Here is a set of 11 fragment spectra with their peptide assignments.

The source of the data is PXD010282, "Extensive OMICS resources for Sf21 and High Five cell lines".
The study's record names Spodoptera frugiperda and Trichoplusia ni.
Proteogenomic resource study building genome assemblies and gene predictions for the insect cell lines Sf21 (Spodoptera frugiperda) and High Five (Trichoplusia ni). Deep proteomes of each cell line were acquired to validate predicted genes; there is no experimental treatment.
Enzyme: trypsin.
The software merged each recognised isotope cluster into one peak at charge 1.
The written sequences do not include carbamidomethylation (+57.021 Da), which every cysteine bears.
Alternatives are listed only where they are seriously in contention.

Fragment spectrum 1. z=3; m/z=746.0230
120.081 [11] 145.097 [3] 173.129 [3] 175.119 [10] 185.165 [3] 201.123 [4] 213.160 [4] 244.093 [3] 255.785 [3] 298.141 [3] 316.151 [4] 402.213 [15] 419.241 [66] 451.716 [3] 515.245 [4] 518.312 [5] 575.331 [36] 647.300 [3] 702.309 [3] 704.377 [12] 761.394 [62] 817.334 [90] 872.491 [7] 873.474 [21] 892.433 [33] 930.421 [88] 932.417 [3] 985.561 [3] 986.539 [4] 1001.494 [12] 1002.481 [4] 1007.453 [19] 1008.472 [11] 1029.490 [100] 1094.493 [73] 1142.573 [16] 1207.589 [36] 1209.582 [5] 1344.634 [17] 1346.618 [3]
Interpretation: ERETEGDLVLSDMGEGVPFR
Chance of being right: 99%
Marked peaks:
120.081 [11] [imm(F)] 145.097 [3] [n/a] 173.129 [3] [int LS-28] 175.119 [10] [y1] 185.165 [3] [int LV-28] 201.123 [4] [int LS] 213.160 [4] [int LV] 244.093 [3] [int GEG] 255.785 [3] [n/a] 298.141 [3] [int LSD-18] 316.151 [4] [int LSD] 402.213 [15] [y3-17] 419.241 [66] [y3] 451.716 [3] [n/a] 515.245 [4] [b9^2+] 518.312 [5] [y4] 575.331 [36] [y5] 647.300 [3] [n/a] 702.309 [3] [b6] 704.377 [12] [y6] 761.394 [62] [y7] 817.334 [90] [b7] 872.491 [7] [n/a] 873.474 [21] [n/a] 892.433 [33] [y8] 930.421 [88] [b8] 932.417 [3] [n/a] 985.561 [3] [n/a] 986.539 [4] [n/a] 1001.494 [12] [a9] 1002.481 [4] [n/a] 1007.453 [19] [y9] 1008.472 [11] [n/a] 1029.490 [100] [b9] 1094.493 [73] [y10] 1142.573 [16] [b10] 1207.589 [36] [y11] 1209.582 [5] [n/a] 1344.634 [17] [b12] 1346.618 [3] [n/a]

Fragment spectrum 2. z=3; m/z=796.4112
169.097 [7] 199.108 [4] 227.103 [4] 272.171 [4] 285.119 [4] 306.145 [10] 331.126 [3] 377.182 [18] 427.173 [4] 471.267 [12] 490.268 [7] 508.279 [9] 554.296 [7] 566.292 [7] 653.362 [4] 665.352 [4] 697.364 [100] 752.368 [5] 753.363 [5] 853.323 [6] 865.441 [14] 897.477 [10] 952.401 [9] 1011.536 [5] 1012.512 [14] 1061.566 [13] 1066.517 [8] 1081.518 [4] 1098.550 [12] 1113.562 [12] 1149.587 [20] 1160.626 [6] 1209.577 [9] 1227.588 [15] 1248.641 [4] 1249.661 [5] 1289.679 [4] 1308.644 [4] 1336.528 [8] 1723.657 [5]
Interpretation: EPPALPLSNAAVESNTVPEAGAPR
Chance of being right: 90%
Marked peaks:
169.097 [7] [int PA] 199.108 [4] [a2] 227.103 [4] [b2] 272.171 [4] [y2] 285.119 [4] [n/a] 306.145 [10] [b3-18] 331.126 [3] [int ESN] 377.182 [18] [b4-18] 427.173 [4] [n/a] 471.267 [12] [y5] 490.268 [7] [b5-18] 508.279 [9] [b5] 554.296 [7] [int PLSNAA] 566.292 [7] [n/a] 653.362 [4] [n/a] 665.352 [4] [n/a] 697.364 [100] [y7] 752.368 [5] [n/a] 753.363 [5] [n/a] 853.323 [6] [n/a] 865.441 [14] [n/a] 897.477 [10] [y9] 952.401 [9] [n/a] 1011.536 [5] [y10] 1012.512 [14] [n/a] 1061.566 [13] [b11] 1066.517 [8] [n/a] 1081.518 [4] [y11-17] 1098.550 [12] [y11] 1113.562 [12] [n/a] 1149.587 [20] [n/a] 1160.626 [6] [b12] 1209.577 [9] [y12-18] 1227.588 [15] [y12] 1248.641 [4] [n/a] 1249.661 [5] [n/a] 1289.679 [4] [b13] 1308.644 [4] [y13-18] 1336.528 [8] [n/a] 1723.657 [5] [n/a]

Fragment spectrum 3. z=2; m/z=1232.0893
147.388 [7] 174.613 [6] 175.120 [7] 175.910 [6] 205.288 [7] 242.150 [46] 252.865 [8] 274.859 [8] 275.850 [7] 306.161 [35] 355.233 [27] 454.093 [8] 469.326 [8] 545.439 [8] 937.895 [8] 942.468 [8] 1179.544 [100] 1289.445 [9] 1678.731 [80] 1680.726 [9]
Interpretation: LQLIDTTPTGEDPYQLGEADMR
Chance of being right: 90%
Marked peaks:
147.388 [7] [n/a] 174.613 [6] [n/a] 175.120 [7] [y1] 175.910 [6] [n/a] 205.288 [7] [n/a] 242.150 [46] [b2] 252.865 [8] [n/a] 274.859 [8] [n/a] 275.850 [7] [n/a] 306.161 [35] [y2] 355.233 [27] [b3] 454.093 [8] [n/a] 469.326 [8] [n/a] 545.439 [8] [n/a] 937.895 [8] [n/a] 942.468 [8] [n/a] 1179.544 [100] [y10] 1289.445 [9] [n/a] 1678.731 [80] [y15] 1680.726 [9] [n/a]

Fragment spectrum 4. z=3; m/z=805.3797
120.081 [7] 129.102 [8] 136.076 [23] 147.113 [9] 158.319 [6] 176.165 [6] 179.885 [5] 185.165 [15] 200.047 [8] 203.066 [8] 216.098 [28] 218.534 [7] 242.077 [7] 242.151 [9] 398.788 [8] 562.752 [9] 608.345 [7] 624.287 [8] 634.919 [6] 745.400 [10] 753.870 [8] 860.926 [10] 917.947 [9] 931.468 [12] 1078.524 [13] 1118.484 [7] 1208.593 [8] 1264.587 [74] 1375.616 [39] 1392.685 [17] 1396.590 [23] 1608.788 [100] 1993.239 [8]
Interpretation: GSDSAYLTNIQGEFGEHQSFVK
Chance of being right: 90%
Marked peaks:
120.081 [7] [imm(F)] 129.102 [8] [y1-18] 136.076 [23] [imm(Y)] 147.113 [9] [y1] 158.319 [6] [n/a] 176.165 [6] [n/a] 179.885 [5] [n/a] 185.165 [15] [n/a] 200.047 [8] [n/a] 203.066 [8] [int SD] 216.098 [28] [int TN] 218.534 [7] [n/a] 242.077 [7] [b3-18] 242.151 [9] [int IQ] 398.788 [8] [n/a] 562.752 [9] [n/a] 608.345 [7] [y5] 624.287 [8] [y11-17^2+] 634.919 [6] [n/a] 745.400 [10] [y6] 753.870 [8] [n/a] 860.926 [10] [y15^2+] 917.947 [9] [n/a] 931.468 [12] [y8] 1078.524 [13] [y9] 1118.484 [7] [n/a] 1208.593 [8] [n/a] 1264.587 [74] [y11] 1375.616 [39] [y12-17] 1392.685 [17] [n/a] 1396.590 [23] [n/a] 1608.788 [100] [n/a] 1993.239 [8] [n/a]

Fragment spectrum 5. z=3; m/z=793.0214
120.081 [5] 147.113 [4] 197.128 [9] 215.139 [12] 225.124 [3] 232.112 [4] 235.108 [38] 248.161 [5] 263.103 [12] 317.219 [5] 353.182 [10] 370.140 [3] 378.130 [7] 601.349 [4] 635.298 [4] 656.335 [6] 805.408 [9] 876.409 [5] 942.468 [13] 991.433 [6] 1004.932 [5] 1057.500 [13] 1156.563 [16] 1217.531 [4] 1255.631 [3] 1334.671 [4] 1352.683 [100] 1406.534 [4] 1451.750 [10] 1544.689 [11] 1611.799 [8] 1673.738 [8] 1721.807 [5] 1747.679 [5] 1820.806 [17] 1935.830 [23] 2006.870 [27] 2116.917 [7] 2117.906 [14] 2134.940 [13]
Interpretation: ELQADFEGRNPEDCDFHGIK
Chance of being right: 99%
Marked peaks:
120.081 [5] [imm(F)] 147.113 [4] [y1] 197.128 [9] [n/a] 215.139 [12] [a2] 225.124 [3] [b2-18] 232.112 [4] [n/a] 235.108 [38] [n/a] 248.161 [5] [n/a] 263.103 [12] [n/a] 317.219 [5] [y3] 353.182 [10] [b3-18] 370.140 [3] [n/a] 378.130 [7] [n/a] 601.349 [4] [y5] 635.298 [4] [n/a] 656.335 [6] [n/a] 805.408 [9] [n/a] 876.409 [5] [y7] 942.468 [13] [n/a] 991.433 [6] [y8] 1004.932 [5] [n/a] 1057.500 [13] [n/a] 1156.563 [16] [n/a] 1217.531 [4] [y10] 1255.631 [3] [n/a] 1334.671 [4] [n/a] 1352.683 [100] [n/a] 1406.534 [4] [n/a] 1451.750 [10] [n/a] 1544.689 [11] [y13] 1611.799 [8] [n/a] 1673.738 [8] [y14] 1721.807 [5] [n/a] 1747.679 [5] [n/a] 1820.806 [17] [y15] 1935.830 [23] [y16] 2006.870 [27] [y17] 2116.917 [7] [y18-18] 2117.906 [14] [y18-17] 2134.940 [13] [y18]
Probable second peptide in the scan: DFDSGDQCVPVVDHGLGSNETK, 3+, precursor 792.69. Ions: y2 248.16, b2 263.10, b3 378.13, y6 635.30, y8 805.41, y9 942.47, y10 1057.50, y11 1156.56, y12 1255.63, y13 1352.68, y14 1451.75

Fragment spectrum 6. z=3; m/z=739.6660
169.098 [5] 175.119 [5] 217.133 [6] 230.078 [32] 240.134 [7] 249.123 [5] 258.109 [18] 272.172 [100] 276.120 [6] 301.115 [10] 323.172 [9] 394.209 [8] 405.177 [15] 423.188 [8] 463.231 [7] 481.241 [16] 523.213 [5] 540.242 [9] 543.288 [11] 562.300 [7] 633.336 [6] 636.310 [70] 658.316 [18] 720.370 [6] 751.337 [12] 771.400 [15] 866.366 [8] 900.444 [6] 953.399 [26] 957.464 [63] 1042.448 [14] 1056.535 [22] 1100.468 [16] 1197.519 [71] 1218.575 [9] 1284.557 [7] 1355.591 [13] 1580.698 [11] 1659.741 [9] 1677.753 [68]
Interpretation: DNAPAAPPQASPFSDDPNSYR
Chance of being right: 99%
Marked peaks:
169.098 [5] [int AP] 175.119 [5] [y1] 217.133 [6] [n/a] 230.078 [32] [b2] 240.134 [7] [int APA] 249.123 [5] [n/a] 258.109 [18] [n/a] 272.172 [100] [n/a] 276.120 [6] [n/a] 301.115 [10] [b3] 323.172 [9] [int PPQ] 394.209 [8] [int APPQ] 405.177 [15] [n/a] 423.188 [8] [n/a] 463.231 [7] [n/a] 481.241 [16] [int PPQAS] 523.213 [5] [b6-17] 540.242 [9] [b6] 543.288 [11] [n/a] 562.300 [7] [int PAAPPQ] 633.336 [6] [n/a] 636.310 [70] [y5] 658.316 [18] [n/a] 720.370 [6] [n/a] 751.337 [12] [y6] 771.400 [15] [n/a] 866.366 [8] [y7] 900.444 [6] [n/a] 953.399 [26] [y8] 957.464 [63] [n/a] 1042.448 [14] [n/a] 1056.535 [22] [n/a] 1100.468 [16] [y9] 1197.519 [71] [y10] 1218.575 [9] [n/a] 1284.557 [7] [y11] 1355.591 [13] [y12] 1580.698 [11] [y14] 1659.741 [9] [y15-18] 1677.753 [68] [y15]

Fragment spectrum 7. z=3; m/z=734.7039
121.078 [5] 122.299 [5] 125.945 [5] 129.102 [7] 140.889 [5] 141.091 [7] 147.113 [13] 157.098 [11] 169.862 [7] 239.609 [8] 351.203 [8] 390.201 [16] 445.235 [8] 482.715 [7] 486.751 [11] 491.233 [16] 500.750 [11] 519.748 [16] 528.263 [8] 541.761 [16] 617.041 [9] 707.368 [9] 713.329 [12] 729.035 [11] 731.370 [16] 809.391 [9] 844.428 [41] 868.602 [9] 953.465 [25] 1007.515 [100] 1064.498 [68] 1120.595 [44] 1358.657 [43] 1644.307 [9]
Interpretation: TM[Oxidation]DIRPNHTIYINNLNEK
Chance of being right: 90%
Marked peaks:
121.078 [5] [n/a] 122.299 [5] [n/a] 125.945 [5] [n/a] 129.102 [7] [y1-18] 140.889 [5] [n/a] 141.091 [7] [n/a] 147.113 [13] [y1] 157.098 [11] [n/a] 169.862 [7] [n/a] 239.609 [8] [n/a] 351.203 [8] [n/a] 390.201 [16] [y3] 445.235 [8] [n/a] 482.715 [7] [b8-17^2+] 486.751 [11] [n/a] 491.233 [16] [b8^2+] 500.750 [11] [n/a] 519.748 [16] [n/a] 528.263 [8] [n/a] 541.761 [16] [b9^2+] 617.041 [9] [n/a] 707.368 [9] [n/a] 713.329 [12] [b6-17] 729.035 [11] [p-17^3+] 731.370 [16] [y6] 809.391 [9] [n/a] 844.428 [41] [n/a] 868.602 [9] [n/a] 953.465 [25] [n/a] 1007.515 [100] [y8] 1064.498 [68] [b9-18] 1120.595 [44] [y9] 1358.657 [43] [b11] 1644.307 [9] [n/a]

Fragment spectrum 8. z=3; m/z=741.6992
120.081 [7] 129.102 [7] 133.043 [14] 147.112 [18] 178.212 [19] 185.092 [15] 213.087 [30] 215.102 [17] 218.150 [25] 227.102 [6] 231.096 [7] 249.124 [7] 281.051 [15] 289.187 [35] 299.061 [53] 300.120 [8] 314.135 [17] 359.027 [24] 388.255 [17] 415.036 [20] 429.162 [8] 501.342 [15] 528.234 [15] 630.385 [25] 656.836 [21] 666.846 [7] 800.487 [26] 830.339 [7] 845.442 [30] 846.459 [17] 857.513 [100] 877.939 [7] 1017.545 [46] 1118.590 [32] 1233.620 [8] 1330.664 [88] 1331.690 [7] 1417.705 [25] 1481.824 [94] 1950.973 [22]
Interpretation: VDTETFLSPDTCGGIELVAAK
Chance of being right: 99%
Marked peaks:
120.081 [7] [imm(F)] 129.102 [7] [y1-18] 133.043 [14] [imm(C(cam))] 147.112 [18] [y1] 178.212 [19] [n/a] 185.092 [15] [int SP] 213.087 [30] [int PD] 215.102 [17] [b2] 218.150 [25] [y2] 227.102 [6] [n/a] 231.096 [7] [int TE] 249.124 [7] [int TF] 281.051 [15] [n/a] 289.187 [35] [y3] 299.061 [53] [n/a] 300.120 [8] [int SPD] 314.135 [17] [int PDT] 359.027 [24] [n/a] 388.255 [17] [y4] 415.036 [20] [n/a] 429.162 [8] [n/a] 501.342 [15] [y5] 528.234 [15] [b5-18] 630.385 [25] [y6] 656.836 [21] [y13-18^2+] 666.846 [7] [n/a] 800.487 [26] [y8] 830.339 [7] [n/a] 845.442 [30] [n/a] 846.459 [17] [n/a] 857.513 [100] [y9] 877.939 [7] [n/a] 1017.545 [46] [y10] 1118.590 [32] [y11] 1233.620 [8] [y12] 1330.664 [88] [y13] 1331.690 [7] [n/a] 1417.705 [25] [y14] 1481.824 [94] [n/a] 1950.973 [22] [n/a]

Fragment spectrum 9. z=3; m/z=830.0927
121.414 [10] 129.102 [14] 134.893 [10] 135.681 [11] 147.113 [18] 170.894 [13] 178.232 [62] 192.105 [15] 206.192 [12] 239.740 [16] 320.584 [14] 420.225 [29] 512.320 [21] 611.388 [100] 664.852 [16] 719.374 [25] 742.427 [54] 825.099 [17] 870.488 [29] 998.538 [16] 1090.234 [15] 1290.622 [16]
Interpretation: RILEVMQQEANNTNKGEICLK
Chance of being right: 90%
Marked peaks:
121.414 [10] [n/a] 129.102 [14] [y1-18] 134.893 [10] [n/a] 135.681 [11] [n/a] 147.113 [18] [y1] 170.894 [13] [n/a] 178.232 [62] [n/a] 192.105 [15] [n/a] 206.192 [12] [n/a] 239.740 [16] [n/a] 320.584 [14] [n/a] 420.225 [29] [y3] 512.320 [21] [b4] 611.388 [100] [b5] 664.852 [16] [n/a] 719.374 [25] [y6] 742.427 [54] [b6] 825.099 [17] [n/a] 870.488 [29] [b7] 998.538 [16] [b8] 1090.234 [15] [n/a] 1290.622 [16] [y11]

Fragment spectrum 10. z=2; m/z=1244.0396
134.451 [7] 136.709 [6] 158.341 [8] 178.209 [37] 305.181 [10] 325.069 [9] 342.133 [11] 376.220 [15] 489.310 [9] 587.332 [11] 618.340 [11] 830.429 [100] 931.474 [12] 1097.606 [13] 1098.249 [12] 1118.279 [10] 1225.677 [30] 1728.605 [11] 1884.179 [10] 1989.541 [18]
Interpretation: VAASETEYDDCSDLTPDEIASAK
Chance of being right: 90%
Marked peaks:
134.451 [7] [n/a] 136.709 [6] [n/a] 158.341 [8] [n/a] 178.209 [37] [n/a] 305.181 [10] [y3] 325.069 [9] [n/a] 342.133 [11] [int PDE] 376.220 [15] [y4] 489.310 [9] [y5] 587.332 [11] [n/a] 618.340 [11] [y6] 830.429 [100] [y8] 931.474 [12] [y9] 1097.606 [13] [n/a] 1098.249 [12] [n/a] 1118.279 [10] [n/a] 1225.677 [30] [n/a] 1728.605 [11] [n/a] 1884.179 [10] [n/a] 1989.541 [18] [n/a]

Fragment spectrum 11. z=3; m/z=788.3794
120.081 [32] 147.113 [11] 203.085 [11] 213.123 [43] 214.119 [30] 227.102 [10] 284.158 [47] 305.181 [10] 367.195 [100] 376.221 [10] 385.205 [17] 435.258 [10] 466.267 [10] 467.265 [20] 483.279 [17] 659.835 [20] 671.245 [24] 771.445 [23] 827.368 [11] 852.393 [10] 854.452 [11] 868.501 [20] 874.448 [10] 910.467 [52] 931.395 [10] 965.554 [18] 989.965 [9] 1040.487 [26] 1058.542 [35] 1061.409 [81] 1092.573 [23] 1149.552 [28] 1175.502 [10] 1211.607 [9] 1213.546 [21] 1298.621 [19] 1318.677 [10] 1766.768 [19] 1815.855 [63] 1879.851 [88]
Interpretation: [Acetyl]-GLATVIESEAHFQTEM[Oxidation]ANAGTK
Chance of being right: 90%
Marked peaks:
120.081 [32] [imm(F)] 147.113 [11] [y1] 203.085 [11] [n/a] 213.123 [43] [b2] 214.119 [30] [n/a] 227.102 [10] [n/a] 284.158 [47] [b3] 305.181 [10] [y3] 367.195 [100] [b4-18] 376.221 [10] [y4] 385.205 [17] [b4] 435.258 [10] [n/a] 466.267 [10] [b5-18] 467.265 [20] [n/a] 483.279 [17] [n/a] 659.835 [20] [n/a] 671.245 [24] [n/a] 771.445 [23] [n/a] 827.368 [11] [n/a] 852.393 [10] [n/a] 854.452 [11] [n/a] 868.501 [20] [n/a] 874.448 [10] [n/a] 910.467 [52] [n/a] 931.395 [10] [n/a] 965.554 [18] [n/a] 989.965 [9] [y18^2+] 1040.487 [26] [y19^2+] 1058.542 [35] [n/a] 1061.409 [81] [n/a] 1092.573 [23] [n/a] 1149.552 [28] [y11-64] 1175.502 [10] [n/a] 1211.607 [9] [n/a] 1213.546 [21] [y11] 1298.621 [19] [n/a] 1318.677 [10] [n/a] 1766.768 [19] [y16] 1815.855 [63] [y17-64] 1879.851 [88] [y17]